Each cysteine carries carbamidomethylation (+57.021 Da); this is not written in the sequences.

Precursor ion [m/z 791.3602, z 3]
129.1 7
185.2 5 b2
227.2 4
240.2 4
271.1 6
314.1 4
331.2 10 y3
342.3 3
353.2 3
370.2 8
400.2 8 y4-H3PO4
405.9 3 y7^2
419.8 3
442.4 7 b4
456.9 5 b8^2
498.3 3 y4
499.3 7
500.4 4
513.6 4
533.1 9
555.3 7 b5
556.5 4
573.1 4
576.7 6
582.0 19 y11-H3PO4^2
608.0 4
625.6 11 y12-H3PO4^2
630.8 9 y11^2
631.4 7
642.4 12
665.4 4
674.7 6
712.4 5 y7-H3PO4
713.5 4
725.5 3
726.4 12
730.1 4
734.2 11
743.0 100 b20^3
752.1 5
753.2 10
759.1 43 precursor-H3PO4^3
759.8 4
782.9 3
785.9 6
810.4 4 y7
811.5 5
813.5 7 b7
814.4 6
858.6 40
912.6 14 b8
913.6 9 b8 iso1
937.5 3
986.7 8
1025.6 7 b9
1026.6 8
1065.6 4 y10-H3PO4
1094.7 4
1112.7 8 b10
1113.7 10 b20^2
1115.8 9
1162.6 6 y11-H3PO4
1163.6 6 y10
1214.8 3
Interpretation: SPEKIEEVLSPEGS[+79.9663]PSKS[+79.9663]PSK - very likely
Formula: C95H160N24O42P2
Bond coverage: 12 of 20
Organism: Homo sapiens
Measured neutral mass: 2371.059 Da

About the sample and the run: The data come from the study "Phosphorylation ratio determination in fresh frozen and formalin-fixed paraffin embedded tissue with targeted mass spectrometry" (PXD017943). Sampled organism(s): Homo sapiens. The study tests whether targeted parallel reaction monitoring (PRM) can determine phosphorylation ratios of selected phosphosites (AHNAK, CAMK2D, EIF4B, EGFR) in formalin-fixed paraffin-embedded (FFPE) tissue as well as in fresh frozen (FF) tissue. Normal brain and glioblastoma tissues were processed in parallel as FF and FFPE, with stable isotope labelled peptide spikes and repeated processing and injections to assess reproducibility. The sample: material: fresh frozen brain tissue; clinical group: glioblastoma multiforme. Instrument used: Orbitrap Fusion Lumos. Expect fragment mass errors of up to 0.5 m/z.